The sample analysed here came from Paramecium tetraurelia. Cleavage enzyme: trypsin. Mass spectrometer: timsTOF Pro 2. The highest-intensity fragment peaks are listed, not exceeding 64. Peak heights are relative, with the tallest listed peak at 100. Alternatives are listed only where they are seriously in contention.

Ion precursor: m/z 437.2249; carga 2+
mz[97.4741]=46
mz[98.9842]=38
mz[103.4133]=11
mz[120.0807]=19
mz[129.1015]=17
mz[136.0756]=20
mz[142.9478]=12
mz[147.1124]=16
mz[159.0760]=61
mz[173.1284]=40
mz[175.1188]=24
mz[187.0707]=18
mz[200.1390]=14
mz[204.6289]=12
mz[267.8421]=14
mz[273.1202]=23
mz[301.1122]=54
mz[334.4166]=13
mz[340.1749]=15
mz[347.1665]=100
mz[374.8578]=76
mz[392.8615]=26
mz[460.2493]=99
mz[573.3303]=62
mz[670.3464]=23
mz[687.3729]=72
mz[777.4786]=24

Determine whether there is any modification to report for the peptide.
No modification to report.

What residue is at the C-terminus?
Arginine, written R.

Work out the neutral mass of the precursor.
Applying (m/z − 1.00728) × 2 yields 872.435 Da.

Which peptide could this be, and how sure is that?
DANLLGDR
P(correct): 99%

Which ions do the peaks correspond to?
y1 = 175.12, y3 = 347.17, y4 = 460.25, y5 = 573.33, y6 = 687.37, b2 = 187.07, b3 = 301.11, y6-NH3 = 670.35, a2 = 159.08, a3 = 273.12

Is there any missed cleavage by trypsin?
No, none.

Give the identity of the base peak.
You are looking at y3 at m/z 347.1665, which corresponds to the last 3 residues (GDR), charge 1+.